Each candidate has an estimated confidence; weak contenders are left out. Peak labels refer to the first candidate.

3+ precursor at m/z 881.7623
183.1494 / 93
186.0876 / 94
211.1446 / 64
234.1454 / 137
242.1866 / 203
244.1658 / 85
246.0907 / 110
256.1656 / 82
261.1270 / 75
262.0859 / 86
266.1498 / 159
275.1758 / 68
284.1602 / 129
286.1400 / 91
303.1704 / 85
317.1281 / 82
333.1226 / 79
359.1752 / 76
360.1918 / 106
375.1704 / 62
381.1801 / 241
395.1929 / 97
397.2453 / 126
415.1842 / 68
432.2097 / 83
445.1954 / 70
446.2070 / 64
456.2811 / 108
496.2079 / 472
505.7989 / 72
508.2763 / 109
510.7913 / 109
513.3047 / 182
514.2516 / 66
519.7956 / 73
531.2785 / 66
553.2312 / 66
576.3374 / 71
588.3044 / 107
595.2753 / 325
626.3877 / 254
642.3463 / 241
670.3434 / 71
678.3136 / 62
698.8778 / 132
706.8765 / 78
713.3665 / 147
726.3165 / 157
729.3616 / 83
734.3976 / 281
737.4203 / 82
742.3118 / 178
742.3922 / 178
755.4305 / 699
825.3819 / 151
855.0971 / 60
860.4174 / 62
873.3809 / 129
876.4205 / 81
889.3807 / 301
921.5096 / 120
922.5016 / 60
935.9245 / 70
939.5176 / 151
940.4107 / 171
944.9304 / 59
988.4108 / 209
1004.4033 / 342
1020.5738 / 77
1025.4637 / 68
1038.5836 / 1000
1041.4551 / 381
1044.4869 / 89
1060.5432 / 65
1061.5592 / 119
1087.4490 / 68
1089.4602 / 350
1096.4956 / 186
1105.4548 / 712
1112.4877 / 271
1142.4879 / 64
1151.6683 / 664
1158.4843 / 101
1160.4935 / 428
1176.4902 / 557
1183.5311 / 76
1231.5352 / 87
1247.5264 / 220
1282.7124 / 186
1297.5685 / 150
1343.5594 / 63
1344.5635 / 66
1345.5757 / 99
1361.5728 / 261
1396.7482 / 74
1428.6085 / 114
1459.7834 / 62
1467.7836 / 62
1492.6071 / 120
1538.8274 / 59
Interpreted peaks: y2+ at 234.15, y3+ at 381.18, y4+ at 496.21, y5+ at 595.28, y6+ at 742.31, y7+ at 889.38, y7++ at 445.20, y8+ at 1004.40, y9+ at 1105.45, y9++ at 553.23, y10+ at 1176.49, y11+ at 1247.53, y12+ at 1361.57, y13+ at 1492.61, y17++ at 944.93, b2+ at 242.19, b4+ at 456.28, b5+ at 513.30, b6+ at 626.39, b7+ at 755.43, b9+ at 939.52, b10+ at 1038.58, b10++ at 519.80, b11+ at 1151.67, b11++ at 576.34, b12+ at 1282.71, b13+ at 1396.75, b13++ at 698.88, b14+ at 1467.78, b14++ at 734.40, b15+ at 1538.83, y4-CH4SO+ at 432.21, y5-CH4SO+ at 531.28, y6-CH4SO+ at 678.31, y7-CH4SO+ at 825.38, y8-CH4SO+ at 940.41, y9-CH4SO+ at 1041.46, y9-H2O+ at 1087.45, y10-CH4SO+ at 1112.49, y10-H2O+ at 1158.48, y11-CH4SO+ at 1183.53, y12-CH4SO+ at 1297.57, y12-H2O+ at 1343.56, y13-CH4SO+ at 1428.61, y17-H2O++ at 935.92, b7-H2O+ at 737.42, b9-H2O+ at 921.51, b10-H2O+ at 1020.57, b10-H2O++ at 510.79, int NA at 186.09, int MN at 246.09, int PSV-H2O at 266.15, int PSV at 284.16, int DGL at 286.14, int MNA at 317.13, int IMN at 359.18, int PSVI at 397.25, int DGLE at 415.18, y12-H2O+ 13C at 1344.56, y12-H2O+ 13C2 at 1345.58
Candidate: IKVDGLEPSVIMNAATDFM[+15.9949]VDM[+15.9949]SK
Est. probability: 99%
PTMs: oxidation on M19 and oxidation on M22
Theoretical neutral mass: 2642.2642 Da
Precursor error: +0.3 ppm
Bonds covered: 19 of 23
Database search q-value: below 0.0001
Source protein: Filamin-A (cher, Q9VEN1)
Taxon: Drosophila melanogaster
Order not fixed by the main ion series: I1-K2, V3-D4, P8-S9, S23-K24

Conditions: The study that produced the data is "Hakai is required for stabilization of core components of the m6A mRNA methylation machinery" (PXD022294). This sample is of Drosophila melanogaster origin. Experimental condition: strain: S2R+; material: cells; genotype: control knockdown (lacZ dsRNA). Protease: trypsin. Spectra were acquired by HCD fragmentation; the instrument was Q Exactive Plus.